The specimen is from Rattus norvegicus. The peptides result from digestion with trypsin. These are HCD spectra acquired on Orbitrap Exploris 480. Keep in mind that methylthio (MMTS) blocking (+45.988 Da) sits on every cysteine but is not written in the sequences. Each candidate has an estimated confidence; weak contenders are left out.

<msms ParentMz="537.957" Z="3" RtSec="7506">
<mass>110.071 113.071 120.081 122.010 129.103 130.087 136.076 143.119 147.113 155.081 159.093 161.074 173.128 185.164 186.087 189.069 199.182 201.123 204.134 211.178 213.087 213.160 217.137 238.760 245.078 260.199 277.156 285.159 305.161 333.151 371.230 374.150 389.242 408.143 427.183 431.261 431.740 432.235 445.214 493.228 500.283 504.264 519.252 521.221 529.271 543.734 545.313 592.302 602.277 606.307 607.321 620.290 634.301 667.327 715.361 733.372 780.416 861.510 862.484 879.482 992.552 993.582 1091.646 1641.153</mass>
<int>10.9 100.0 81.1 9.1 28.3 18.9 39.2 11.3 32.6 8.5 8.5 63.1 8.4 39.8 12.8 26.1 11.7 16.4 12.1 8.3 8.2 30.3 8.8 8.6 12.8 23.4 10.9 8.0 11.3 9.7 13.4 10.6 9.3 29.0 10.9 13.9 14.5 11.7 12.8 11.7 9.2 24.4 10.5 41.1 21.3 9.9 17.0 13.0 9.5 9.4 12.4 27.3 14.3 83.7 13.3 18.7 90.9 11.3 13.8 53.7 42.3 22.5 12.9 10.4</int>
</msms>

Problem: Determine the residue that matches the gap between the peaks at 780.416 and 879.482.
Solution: Spacing 99.066 -> valine (V), residue mass 99.068.

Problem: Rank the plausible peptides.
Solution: GMGGAFVLVLYDEIK (0.99)

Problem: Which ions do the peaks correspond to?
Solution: y(1) at 147.113; y(2) at 260.199; y(3) at 389.242; y(4) at 504.264; y(5) at 667.327; y(6) at 780.416; y(7) at 879.482; y(8) at 992.552; y(9) at 1091.646; b(2) at 189.069; b(5) at 374.150; b(6) at 521.221; b(7) at 620.290; b(8) at 733.372; y(1)-H2O at 129.103; y(1)-NH3 at 130.087; y(3)-H2O at 371.230; b(7)-H2O at 602.277; b(8)-H2O at 715.361; a(2) at 161.074; a(6) at 493.228; VL-CO internal at 185.164; GGA internal at 186.087; VL internal at 213.160; DE internal at 245.078; LY internal at 277.156; YDE internal at 408.143; imm F at 120.081; imm Y at 136.076

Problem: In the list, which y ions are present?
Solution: y1, y2, y3, y4, y5, y6, y7, y8 and y9.